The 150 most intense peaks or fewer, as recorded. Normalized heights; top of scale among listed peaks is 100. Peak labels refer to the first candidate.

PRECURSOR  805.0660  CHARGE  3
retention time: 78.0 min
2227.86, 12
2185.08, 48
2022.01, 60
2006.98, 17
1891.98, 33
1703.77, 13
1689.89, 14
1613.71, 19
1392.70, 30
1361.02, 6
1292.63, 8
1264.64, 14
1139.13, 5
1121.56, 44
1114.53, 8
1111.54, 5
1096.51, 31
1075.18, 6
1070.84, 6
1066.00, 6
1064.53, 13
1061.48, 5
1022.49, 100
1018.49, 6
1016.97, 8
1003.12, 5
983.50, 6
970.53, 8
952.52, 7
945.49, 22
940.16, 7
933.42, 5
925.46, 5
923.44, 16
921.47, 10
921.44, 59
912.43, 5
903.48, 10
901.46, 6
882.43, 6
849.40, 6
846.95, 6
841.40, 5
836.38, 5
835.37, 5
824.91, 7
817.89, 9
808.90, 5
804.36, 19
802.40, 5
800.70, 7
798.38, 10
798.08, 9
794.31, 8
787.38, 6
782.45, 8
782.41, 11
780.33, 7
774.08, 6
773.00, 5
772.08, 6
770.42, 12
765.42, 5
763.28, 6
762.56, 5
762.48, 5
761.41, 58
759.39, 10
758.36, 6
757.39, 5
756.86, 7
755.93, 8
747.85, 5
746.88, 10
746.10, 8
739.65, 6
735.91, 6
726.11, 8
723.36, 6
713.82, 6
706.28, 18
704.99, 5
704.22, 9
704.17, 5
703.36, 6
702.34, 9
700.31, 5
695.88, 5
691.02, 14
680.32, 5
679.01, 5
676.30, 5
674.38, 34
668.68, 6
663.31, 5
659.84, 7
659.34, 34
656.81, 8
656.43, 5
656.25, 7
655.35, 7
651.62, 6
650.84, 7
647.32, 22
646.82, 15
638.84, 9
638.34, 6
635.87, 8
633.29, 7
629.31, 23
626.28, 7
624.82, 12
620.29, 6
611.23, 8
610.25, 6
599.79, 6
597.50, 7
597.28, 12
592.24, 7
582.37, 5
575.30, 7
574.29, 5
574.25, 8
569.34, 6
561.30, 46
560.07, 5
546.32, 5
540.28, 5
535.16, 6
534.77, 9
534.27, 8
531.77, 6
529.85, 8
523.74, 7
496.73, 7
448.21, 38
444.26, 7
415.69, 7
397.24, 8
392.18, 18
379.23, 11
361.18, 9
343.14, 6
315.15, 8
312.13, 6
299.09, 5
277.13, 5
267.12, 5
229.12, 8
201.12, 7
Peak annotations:
361.18	y3 +GER
448.21	y4 +S
561.30	y5 +I
674.38	y6 +L
761.41	y7 +S
921.44	y8 +C[Carbamidomethyl]
1022.49	y9 +T
1121.56	y10 +V
659.34	y12++ +PV
1689.89	y15 +KPF
2022.01	y18 +MSN
2185.08	y19 +Y
229.12	b2 +DL
392.18	b3 +Y
610.25	b5 +MS
1096.51	b9
597.28	b10++ +P
1292.63	b11 +V
646.82	b11++
746.88	b13++ +VT
983.50	b17++
650.84	y12-NH3++
592.24	b5-H2O
706.28	b6-H2O
835.37	b7-NH3
817.89	b14-H2O++
1018.49	b18-NH3++
1111.54	b20-NH3++
201.12	a2
1264.64	a11
397.24	internal PVVT
647.32	b11++ 13C
659.84	y12++ 13C
Sequence: DLYMSNKPFPVVTC[Carbamidomethyl]SLISGER
Match probability: 99%
Chemical formula: C106H169N27O33S2; Precursor mass error: -2.3 ppm; Bond coverage: 14 of 20; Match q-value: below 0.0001; Protein match: Ribonuclease-like 3 (LOC113078194, A0A6P6NCP5); Location: 99-119; Neutral mass: 2412.176 Da; Residues the ladder does not order: D1-L2, M4-S5, K7-F9, G19-R21

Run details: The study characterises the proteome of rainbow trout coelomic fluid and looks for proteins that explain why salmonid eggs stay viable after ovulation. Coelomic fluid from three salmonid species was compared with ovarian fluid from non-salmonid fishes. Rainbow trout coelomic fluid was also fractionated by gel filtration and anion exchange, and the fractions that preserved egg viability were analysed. Peptides were produced with trypsin as the protease. Mass spectrometer: timsTOF Pro.